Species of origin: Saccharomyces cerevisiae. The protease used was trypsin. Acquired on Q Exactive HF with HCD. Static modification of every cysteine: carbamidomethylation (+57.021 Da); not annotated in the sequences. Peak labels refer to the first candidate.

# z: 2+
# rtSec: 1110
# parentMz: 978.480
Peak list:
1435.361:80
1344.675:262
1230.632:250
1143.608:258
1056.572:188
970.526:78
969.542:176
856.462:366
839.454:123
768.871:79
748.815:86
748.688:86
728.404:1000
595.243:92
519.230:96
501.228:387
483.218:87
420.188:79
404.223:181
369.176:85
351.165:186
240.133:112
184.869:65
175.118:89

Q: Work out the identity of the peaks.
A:
ion	m/z
y7	728.404
internal-KENE	501.228
y8	856.462
y13	1344.675
y11	1143.608
y12	1230.632
y10	1056.572
b3-H2O	351.165
y4	404.223
y9	969.542
b2	240.133
b5-NH3	595.243
y1	175.118
b4	483.218
b3	369.176

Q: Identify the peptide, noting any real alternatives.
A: [-17.0265]-QKENENSSSIQPNLSAAR, 0.90

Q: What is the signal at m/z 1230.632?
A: m/z 1230.632 corresponds to y12, i.e. the last 12 residues (SSSIQPNLSAAR), charge 1+.